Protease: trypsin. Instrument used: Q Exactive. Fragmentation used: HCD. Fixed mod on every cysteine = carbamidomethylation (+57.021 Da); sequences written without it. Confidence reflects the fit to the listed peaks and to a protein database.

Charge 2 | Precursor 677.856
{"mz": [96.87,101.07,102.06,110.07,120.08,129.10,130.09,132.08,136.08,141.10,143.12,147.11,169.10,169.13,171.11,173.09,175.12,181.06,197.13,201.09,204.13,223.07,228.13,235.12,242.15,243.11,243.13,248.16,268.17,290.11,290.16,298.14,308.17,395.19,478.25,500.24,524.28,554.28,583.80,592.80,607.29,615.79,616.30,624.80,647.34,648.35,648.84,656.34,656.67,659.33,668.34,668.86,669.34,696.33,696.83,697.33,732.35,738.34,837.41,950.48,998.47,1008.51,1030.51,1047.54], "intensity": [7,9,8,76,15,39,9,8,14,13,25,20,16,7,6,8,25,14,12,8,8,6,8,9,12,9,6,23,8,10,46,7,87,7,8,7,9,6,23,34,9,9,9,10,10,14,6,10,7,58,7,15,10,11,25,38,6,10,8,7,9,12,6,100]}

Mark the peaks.
m/z 147.11: y1
m/z 248.16: y2
m/z 478.25: y4
m/z 607.29: y5
m/z 738.34: y6
m/z 837.41: y7
m/z 950.48: y8
m/z 1047.54: y9
m/z 524.28: y9^2+
m/z 592.80: y10^2+
m/z 171.11: b2
m/z 308.17: b3
m/z 554.28: b10^2+
m/z 129.10: y1-H2O
m/z 130.09: y1-NH3
m/z 1030.51: y9-NH3
m/z 583.80: y10-H2O^2+
m/z 290.16: b3-H2O
m/z 143.12: a2
m/z 668.86: parent-H2O^2+
m/z 669.34: parent-NH3^2+
m/z 235.12: int(HP)
m/z 102.06: Imm-E
m/z 110.07: Imm-H

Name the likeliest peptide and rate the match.
GIHPLVMETETK
Match confidence: confident, 99%
Alternative assignments: none close

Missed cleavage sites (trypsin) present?
None.

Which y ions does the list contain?
y1, y2, y4, y5, y6, y7, y8, y9 and y10.

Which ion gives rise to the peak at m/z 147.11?
Assignment for m/z 147.11: y1, i.e. the last residue (K), charge 1+.

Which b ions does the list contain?
b2, b3 and b10.